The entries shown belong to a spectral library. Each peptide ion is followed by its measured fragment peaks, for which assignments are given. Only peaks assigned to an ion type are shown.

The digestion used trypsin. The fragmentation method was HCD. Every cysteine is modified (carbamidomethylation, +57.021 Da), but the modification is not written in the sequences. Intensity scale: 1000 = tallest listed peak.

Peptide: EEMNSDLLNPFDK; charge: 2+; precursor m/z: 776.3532
- 506.261	1000 y4
- 1048.534	378 y9
- 620.303	367 y5
- 259.092	338 b2
- 231.097	279 a2
- 733.387	229 y6
- 262.139	214 y2
- 1162.582	198 y10
- 846.473	174 y7
- 961.498	164 y8
- 241.082	161 b2-H2O
- 360.155	156 PFD internal
- 246.091	143 MN internal
- 1293.621	111 y11
- 409.208	98 y3
- 603.281	93 y5-NH3
- 341.218	88 LLN internal
- 372.120	82 b3-H2O
- 1145.553	80 y10-NH3
- 688.222	77 b6-H2O
- 202.082	68 NS internal
- 147.113	65 y1
- 217.134	61 PF-CO internal
- 486.167	58 b4-H2O
- 488.251	54 y4-H2O
- 317.109	51 NSD internal
- 602.294	49 y5-H2O
- 228.134	47 LN internal
- 573.198	47 b5-H2O
- 474.200	46 NPFD internal
- 430.193	39 NSDL internal
- 333.123	36 MNS internal
- 316.151	35 SDL internal
- 245.130	34 PF internal
- 448.149	33 MNSD internal
- 200.139	31 LN-CO internal
Reliability: almost certain

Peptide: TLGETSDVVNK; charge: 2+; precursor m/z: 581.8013
- 187.144	1000 a2
- 948.463	495 y9
- 873.438	177 y8-H2O
- 215.139	177 b2
- 762.393	142 y7
- 261.155	129 y2
- 360.224	109 y3
- 459.293	69 y4
- 661.352	60 y6
- 574.317	40 y5
- 930.455	26 y9-H2O
- 272.160	26 b3
- 403.184	25 TSDV internal
- 891.442	23 y8
- 401.203	19 b4
- 147.113	19 y1
- 187.071	19 GE internal
- 302.136	18 SDV internal
- 244.130	15 y2-NH3
- 288.120	15 GET internal
Reliability: almost certain